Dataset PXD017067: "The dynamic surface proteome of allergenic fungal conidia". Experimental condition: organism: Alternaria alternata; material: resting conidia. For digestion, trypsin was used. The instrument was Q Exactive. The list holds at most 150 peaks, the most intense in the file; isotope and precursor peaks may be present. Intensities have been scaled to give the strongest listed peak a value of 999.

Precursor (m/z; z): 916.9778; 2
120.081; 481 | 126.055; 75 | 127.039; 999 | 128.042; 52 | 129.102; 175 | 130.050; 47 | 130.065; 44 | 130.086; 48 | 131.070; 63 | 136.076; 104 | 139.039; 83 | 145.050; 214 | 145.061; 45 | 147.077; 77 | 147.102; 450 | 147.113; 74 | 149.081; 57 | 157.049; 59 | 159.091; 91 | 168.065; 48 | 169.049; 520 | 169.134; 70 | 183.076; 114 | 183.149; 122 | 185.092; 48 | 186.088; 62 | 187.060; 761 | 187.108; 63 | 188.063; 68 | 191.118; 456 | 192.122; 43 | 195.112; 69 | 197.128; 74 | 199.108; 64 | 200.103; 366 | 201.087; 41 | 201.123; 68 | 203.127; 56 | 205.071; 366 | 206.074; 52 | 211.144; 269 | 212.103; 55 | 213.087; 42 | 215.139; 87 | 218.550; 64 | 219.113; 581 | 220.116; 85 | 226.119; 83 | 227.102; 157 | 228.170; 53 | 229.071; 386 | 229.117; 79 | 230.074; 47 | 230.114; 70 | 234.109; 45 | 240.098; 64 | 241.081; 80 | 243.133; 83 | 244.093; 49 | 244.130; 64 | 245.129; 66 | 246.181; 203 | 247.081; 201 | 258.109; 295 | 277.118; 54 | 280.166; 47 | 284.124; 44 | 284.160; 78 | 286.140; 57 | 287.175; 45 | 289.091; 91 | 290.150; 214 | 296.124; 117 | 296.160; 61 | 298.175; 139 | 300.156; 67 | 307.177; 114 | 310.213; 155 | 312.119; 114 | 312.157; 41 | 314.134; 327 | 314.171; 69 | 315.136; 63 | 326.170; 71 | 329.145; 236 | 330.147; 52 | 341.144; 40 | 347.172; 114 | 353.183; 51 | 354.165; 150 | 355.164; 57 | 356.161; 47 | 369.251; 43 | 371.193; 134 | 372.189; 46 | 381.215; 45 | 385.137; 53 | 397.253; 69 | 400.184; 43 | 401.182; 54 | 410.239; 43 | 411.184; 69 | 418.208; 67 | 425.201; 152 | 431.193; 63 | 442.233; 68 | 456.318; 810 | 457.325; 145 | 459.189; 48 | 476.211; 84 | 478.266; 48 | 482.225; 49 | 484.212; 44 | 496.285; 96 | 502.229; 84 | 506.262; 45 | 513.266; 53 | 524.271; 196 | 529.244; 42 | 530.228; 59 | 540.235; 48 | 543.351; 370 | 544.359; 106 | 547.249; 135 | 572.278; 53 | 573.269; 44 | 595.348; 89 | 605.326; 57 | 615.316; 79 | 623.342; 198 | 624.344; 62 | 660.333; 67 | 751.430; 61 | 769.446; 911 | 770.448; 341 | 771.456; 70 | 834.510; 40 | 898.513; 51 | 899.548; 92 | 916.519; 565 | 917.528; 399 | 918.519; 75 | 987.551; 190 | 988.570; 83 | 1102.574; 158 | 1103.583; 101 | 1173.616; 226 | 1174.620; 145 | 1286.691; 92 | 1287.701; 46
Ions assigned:
- y1 +K, 147.113
- y2 +V, 246.181
- y4 +PL, 456.318
- y5 +S, 543.351
- y7 +PE, 769.446
- y9 +AF, 987.551
- y10 +D, 1102.574
- y11 +A, 1173.616
- y12 +L, 1286.691
- b2 +AF, 219.113
- b3 +A, 290.150
- b4 +Q, 418.208
- b5 +E, 547.249
- b6 +L, 660.333
- y1-H2O, 129.102
- y1-NH3, 130.086
- y2-H2O, 228.170
- y7-H2O, 751.430
- b4-NH3, 401.182
- b5-H2O, 529.244
- b5-NH3, 530.228
- a2, 191.118
- internal ADA, 258.109
- internal SPL-H2O, 280.166
- internal PES-H2O, 296.124
- internal ELA-H2O, 296.160
- internal SPL, 298.175
- internal LAD, 300.156
- internal PLV, 310.213
- internal PES, 314.134
- internal ELA, 314.171
- internal AQE, 329.145
- internal FAQ, 347.172
- internal QEL-H2O, 353.183
- internal QEL, 371.193
- internal DAFP, 431.193
- internal FAQE, 476.211
- internal PESPL, 524.271
- internal PESPLV, 623.342
- imm. F, 120.081
- a2 isotope, 192.122
- b2 isotope, 220.116
- internal PES isotope, 315.136
- internal AQE isotope, 330.147
- y4 isotope, 457.325
- y5 isotope, 544.359
- internal PESPLV isotope, 624.344
- y7 isotope, 770.448
- y7 2nd isotope, 771.456
- y10 isotope, 1103.583
- y11 isotope, 1174.620
- y12 isotope, 1287.701
Top candidate: AFAQELADAFPESPLVK
Reliability: 99%
Mods: none
Molecular formula: C85H129N19O26
Theoretical neutral mass: 1831.9356 Da
Mass error: +3.0 ppm
Residues the ladder does not order: A1-F2, A9-F10, P11-E12, P14-L15